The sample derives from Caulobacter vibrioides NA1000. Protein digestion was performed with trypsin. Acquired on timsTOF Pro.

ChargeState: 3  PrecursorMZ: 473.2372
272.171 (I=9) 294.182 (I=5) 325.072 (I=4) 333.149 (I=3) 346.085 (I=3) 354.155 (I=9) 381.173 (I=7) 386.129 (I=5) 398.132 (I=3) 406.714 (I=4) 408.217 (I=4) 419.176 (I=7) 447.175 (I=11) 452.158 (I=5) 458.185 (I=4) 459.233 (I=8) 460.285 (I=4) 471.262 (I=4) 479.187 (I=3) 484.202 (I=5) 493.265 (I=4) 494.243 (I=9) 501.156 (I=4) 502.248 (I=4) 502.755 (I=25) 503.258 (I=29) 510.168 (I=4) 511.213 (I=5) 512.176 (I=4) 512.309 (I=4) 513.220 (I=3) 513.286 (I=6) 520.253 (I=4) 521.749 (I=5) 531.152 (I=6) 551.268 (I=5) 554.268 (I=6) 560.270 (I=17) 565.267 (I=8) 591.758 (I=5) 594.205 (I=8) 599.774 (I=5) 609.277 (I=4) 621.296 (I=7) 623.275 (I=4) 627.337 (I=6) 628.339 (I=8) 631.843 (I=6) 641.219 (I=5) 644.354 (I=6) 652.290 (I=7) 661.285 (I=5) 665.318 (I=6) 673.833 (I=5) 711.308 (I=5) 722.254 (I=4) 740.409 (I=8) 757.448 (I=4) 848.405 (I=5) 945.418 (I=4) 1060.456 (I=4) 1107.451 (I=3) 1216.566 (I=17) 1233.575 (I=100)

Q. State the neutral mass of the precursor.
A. Using (m/z − 1.00728) × 3, the mass is 1416.690 Da.

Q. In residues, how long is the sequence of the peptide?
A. The peptide has 13 residues.

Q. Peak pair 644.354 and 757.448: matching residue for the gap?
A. Peak-to-peak difference 113.094; matches leucine or isoleucine (L/I), residue mass 113.084.

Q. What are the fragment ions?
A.
y6 644.354
y7 757.448
y8^2+ 459.233
y9^2+ 502.755
y10^2+ 560.270
y11 1233.575
y12^2+ 673.833
y5-17 513.286
y6-17 627.337
y7-17 740.409
y9-17^2+ 494.243
y10-18^2+ 551.268
y11-17 1216.566
y12-17^2+ 665.318
b5-17 484.202
y9^2+ isotope 503.258

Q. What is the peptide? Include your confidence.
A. AINDSC(+57.02)LNAGARR (0.99)

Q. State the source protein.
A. Cell shape-determining protein MreB (mreB, A0A0H3C7V4), residues 122 to 134.

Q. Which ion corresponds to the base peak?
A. You are looking at y11 at m/z 1233.575, which corresponds to the last 11 residues (NDSCLNAGARR), charge 1+.

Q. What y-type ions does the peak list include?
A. y6, y7, y8, y9, y10, y11 and y12.